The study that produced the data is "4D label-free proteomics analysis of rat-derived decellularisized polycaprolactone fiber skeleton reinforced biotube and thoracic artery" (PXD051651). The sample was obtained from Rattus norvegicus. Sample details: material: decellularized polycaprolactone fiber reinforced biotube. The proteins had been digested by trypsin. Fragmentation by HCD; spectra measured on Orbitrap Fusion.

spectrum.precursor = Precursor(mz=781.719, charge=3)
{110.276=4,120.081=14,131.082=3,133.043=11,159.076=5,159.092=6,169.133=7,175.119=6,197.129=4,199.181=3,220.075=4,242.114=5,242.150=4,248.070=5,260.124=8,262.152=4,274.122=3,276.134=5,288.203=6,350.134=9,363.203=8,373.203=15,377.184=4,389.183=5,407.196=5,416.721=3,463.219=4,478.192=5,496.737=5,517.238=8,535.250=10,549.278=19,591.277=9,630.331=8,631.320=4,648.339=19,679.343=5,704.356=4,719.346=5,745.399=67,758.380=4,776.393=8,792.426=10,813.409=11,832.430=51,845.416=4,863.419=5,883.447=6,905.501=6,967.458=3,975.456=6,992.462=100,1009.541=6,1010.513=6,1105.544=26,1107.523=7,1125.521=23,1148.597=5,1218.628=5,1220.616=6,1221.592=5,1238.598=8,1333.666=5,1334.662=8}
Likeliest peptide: SATFQIQSFDIIC[Carbamidomethyl]SPVWTSR [99%]
Modifications: carbamidomethylation on C13
Formula: C105H159N27O32S
Explained intensity: 84%
Bonds covered: 17 of 19
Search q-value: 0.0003
From protein: Collagen type XII alpha 1 chain (Col12a1, A0A0G2KAJ7)
Observed mass: 2342.135 Da
Order not fixed by the main ion series: S1-A2, P15-V16
Fragment annotation:
* 120.08 = immonium F
* 131.08 = a2+
* 133.04 = immonium C(cam)
* 159.08 = b2+
* 159.09 = immonium W
* 169.13 = int(PV-CO)
* 175.12 = y1+
* 197.13 = int(PV)
* 220.08 = int(C[Carbamidomethyl]S-CO)
* 242.11 = b3-H2O+
* 242.15 = int(QI)
* 248.07 = int(C[Carbamidomethyl]S)
* 260.12 = b3+
* 262.15 = y2+
* 274.12 = int(IC[Carbamidomethyl])
* 276.13 = int(FQ)
* 350.13 = int(SFD)
* 363.20 = y3+
* 373.20 = y6++
* 377.18 = int(TFQ)
* 389.18 = b4-H2O+
* 407.20 = b4+
* 416.72 = y7++
* 463.22 = int(SFDI)
* 478.19 = int(QSFD)
* 496.74 = y8++
* 517.24 = b5-H2O+
* 535.25 = b5+
* 549.28 = y4+
* 630.33 = b6-H2O+
* 648.34 = b6+
* 745.40 = y6+
* 758.38 = b7-H2O+
* 776.39 = b7+
* 832.43 = y7+
* 845.42 = b8-H2O+
* 863.42 = b8+
* 992.46 = y8+
* 1105.54 = y9+
* 1107.52 = b10-H2O+
* 1125.52 = b10+
* 1218.63 = y10+
* 1221.59 = b11-NH3+
* 1238.60 = b11+
* 1333.67 = y11+
* 1334.66 = b12-NH3+
Likely also present: KVDNELNPVWNEILEFDLR [z=3] - y2+ 288.20, y5+ 679.34, y6+ 792.43, b7+ 813.41, y9+ 1148.60